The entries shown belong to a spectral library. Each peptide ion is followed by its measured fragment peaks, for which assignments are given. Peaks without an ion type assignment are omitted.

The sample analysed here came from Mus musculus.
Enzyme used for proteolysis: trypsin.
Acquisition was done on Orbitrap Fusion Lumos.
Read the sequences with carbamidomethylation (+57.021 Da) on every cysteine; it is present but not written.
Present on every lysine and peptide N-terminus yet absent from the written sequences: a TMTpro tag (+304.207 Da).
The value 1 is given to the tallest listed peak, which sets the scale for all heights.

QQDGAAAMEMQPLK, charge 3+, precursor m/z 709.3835
* 101.071 -> 0.071 (Q immonium)
* 102.056 -> 0.038 (E immonium)
* 104.053 -> 0.329 (M immonium)
* 175.090 -> 0.081 (AM-CO internal)
* 183.150 -> 0.105 (PL-CO internal)
* 203.086 -> 0.082 (AM internal)
* 211.146 -> 0.025 (PL internal)
* 233.097 -> 0.076 (ME-CO internal)
* 243.081 -> 0.077 (ME-H2O internal)
* 260.107 -> 0.064 (MQ internal)
* 261.092 -> 0.168 (ME internal)
* 305.216 -> 0.104 (intact tag)
* 331.233 -> 0.092 (y(3)²⁺)
* 332.129 -> 0.034 (AME internal)
* 433.276 -> 0.205 (b(1))
* 451.322 -> 0.616 (y(1))
* 561.336 -> 0.085 (b(2))
* 564.407 -> 0.283 (y(2))
* 661.459 -> 1.000 (y(3))
* 676.361 -> 0.181 (b(3))
* 733.382 -> 0.346 (b(4))
* 771.505 -> 0.062 (y(4)-H2O)
* 772.492 -> 0.133 (y(4)-NH3)
* 776.427 -> 0.093 (a(5))
* 786.415 -> 0.038 (b(5)-H2O)
* 789.523 -> 0.030 (y(4))
* 804.421 -> 0.536 (b(5))
* 847.462 -> 0.054 (a(6))
* 858.439 -> 0.026 (b(6)-NH3)
* 875.457 -> 0.452 (b(6))
* 920.561 -> 0.024 (y(5))
* 946.497 -> 0.521 (b(7))
* 1077.535 -> 0.108 (b(8))
* 1206.580 -> 0.126 (b(9))
Posterior probability: 0.99

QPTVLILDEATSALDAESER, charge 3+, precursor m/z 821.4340
* 102.056 -> 0.039 (E immonium)
* 158.093 -> 0.029 (y(1)-NH3)
* 175.120 -> 0.252 (y(1))
* 199.181 -> 0.092 (LI-CO internal)
* 201.125 -> 0.028 (TV internal)
* 217.083 -> 0.058 (ES internal)
* 227.177 -> 0.063 (LI internal)
* 229.120 -> 0.068 (LD internal)
* 245.078 -> 0.091 (DE internal)
* 305.218 -> 0.042 (intact tag)
* 316.114 -> 0.051 (DEA internal)
* 342.206 -> 0.072 (ILD internal)
* 358.164 -> 0.045 (LDE internal)
* 374.167 -> 0.037 (y(3)-NH3)
* 391.194 -> 0.192 (y(3))
* 405.282 -> 0.034 (a(1))
* 433.275 -> 0.621 (b(1))
* 520.244 -> 0.042 (y(4))
* 591.275 -> 0.433 (y(5))
* 613.363 -> 0.220 (b(3)-H2O)
* 631.376 -> 0.258 (b(3))
* 702.453 -> 0.083 (a(4))
* 706.303 -> 0.223 (y(6))
* 712.437 -> 0.093 (b(4)-H2O)
* 730.443 -> 0.980 (b(4))
* 815.537 -> 0.052 (a(5))
* 819.387 -> 0.223 (y(7))
* 843.528 -> 1.000 (b(5))
* 890.426 -> 0.224 (y(8))
* 956.614 -> 0.215 (b(6))
* 977.460 -> 0.218 (y(9))
* 1069.701 -> 0.030 (b(7))
* 1078.506 -> 0.294 (y(10))
* 1149.540 -> 0.145 (y(11))
* 1393.622 -> 0.094 (y(13))
* 1506.689 -> 0.055 (y(14))
Posterior probability: 0.90

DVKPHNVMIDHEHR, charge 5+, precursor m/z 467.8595
* 102.056 -> 0.034 (E immonium)
* 104.053 -> 0.076 (M immonium)
* 110.072 -> 1.000 (H immonium)
* 158.094 -> 0.030 (y(1)-NH3)
* 175.120 -> 0.282 (y(1))
* 186.125 -> 0.124 (NV-CO internal)
* 207.125 -> 0.082 (PH-CO internal)
* 214.120 -> 0.044 (NV internal)
* 235.121 -> 0.144 (PH internal)
* 249.100 -> 0.030 (HE-H2O internal)
* 252.111 -> 0.067 (HN internal)
* 253.095 -> 0.041 (DH internal)
* 267.110 -> 0.053 (HE internal)
* 289.645 -> 0.134 (y(4)²⁺)
* 294.171 -> 0.036 (y(2)-H2O)
* 305.216 -> 0.234 (intact tag)
* 312.180 -> 0.321 (y(2))
* 349.166 -> 0.069 (PHN internal)
* 395.916 -> 0.054 (b(5)³⁺)
* 420.244 -> 0.342 (b(1))
* 423.213 -> 0.036 (y(3)-H2O)
* 433.929 -> 0.234 (b(6)³⁺)
* 441.222 -> 0.133 (y(3))
* 448.232 -> 0.041 (PHNV internal)
* 476.312 -> 0.749 (b(3)²⁺)
* 519.314 -> 0.091 (b(2))
* 524.837 -> 0.046 (b(4)²⁺)
* 578.283 -> 0.260 (y(4))
* 644.305 -> 0.049 (y(10)²⁺)
* 693.311 -> 0.174 (y(5))
* 806.393 -> 0.089 (y(6))
* 919.429 -> 0.035 (y(7)-H2O)
* 937.434 -> 0.113 (y(7))
* 1036.506 -> 0.039 (y(8))
* 1150.540 -> 0.058 (y(9))
Posterior probability: 0.99

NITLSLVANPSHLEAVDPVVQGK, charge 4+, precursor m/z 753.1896
* 101.072 -> 0.172 (Q immonium)
* 110.072 -> 0.375 (H immonium)
* 169.135 -> 0.192 (PV-CO internal)
* 197.130 -> 0.205 (PV internal)
* 226.167 -> 0.096 (y(1)²⁺)
* 228.135 -> 0.080 (VQ internal)
* 246.158 -> 0.158 (y(2)-NH3²⁺)
* 419.259 -> 0.117 (b(1))
* 451.322 -> 0.353 (y(1))
* 508.342 -> 1.000 (y(2))
* 532.349 -> 0.126 (b(2))
* 619.379 -> 0.282 (y(3)-NH3)
* 636.404 -> 0.552 (y(3))
* 735.471 -> 0.312 (y(4))
* 746.480 -> 0.098 (b(4))
* 767.436 -> 0.221 (b(12)-H2O²⁺)
* 776.451 -> 0.145 (b(12)²⁺)
* 815.500 -> 0.261 (b(5)-H2O)
* 832.994 -> 0.191 (b(13)²⁺)
* 833.502 -> 0.462 (b(5))
* 897.510 -> 0.547 (b(14)²⁺)
* 933.033 -> 0.398 (b(15)²⁺)
* 946.588 -> 0.124 (b(6))
* 1040.071 -> 0.412 (b(17)²⁺)
* 1045.667 -> 0.156 (b(7))
* 1230.733 -> 0.120 (b(9))
Posterior probability: 0.99

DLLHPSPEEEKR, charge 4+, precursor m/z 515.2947
* 110.072 -> 1.000 (H immonium)
* 157.097 -> 0.073 (PS-CO internal)
* 175.120 -> 0.076 (y(1))
* 185.093 -> 0.031 (PS internal)
* 227.103 -> 0.021 (PE internal)
* 235.121 -> 0.035 (HP internal)
* 304.215 -> 0.039 (y(2)²⁺)
* 356.147 -> 0.016 (PEE internal)
* 368.736 -> 0.016 (y(3)²⁺)
* 392.240 -> 0.025 (b(4)²⁺)
* 420.244 -> 0.276 (b(1))
* 433.260 -> 0.026 (y(4)²⁺)
* 497.780 -> 0.022 (y(5)²⁺)
* 505.332 -> 0.061 (a(2))
* 533.328 -> 0.375 (b(2))
* 537.794 -> 0.017 (y(6)-NH3²⁺)
* 546.307 -> 0.131 (y(6)²⁺)
* 589.824 -> 0.085 (y(7)²⁺)
* 597.334 -> 0.013 (b(8)²⁺)
* 618.418 -> 0.101 (a(3))
* 629.348 -> 0.029 (y(8)-H2O²⁺)
* 629.840 -> 0.015 (y(8)-NH3²⁺)
* 638.349 -> 0.253 (y(8)²⁺)
* 646.412 -> 0.394 (b(3))
* 755.475 -> 0.020 (a(4))
* 783.472 -> 0.034 (b(4))
* 1178.649 -> 0.013 (y(7))
* 1275.703 -> 0.016 (y(8))
Posterior probability: 0.99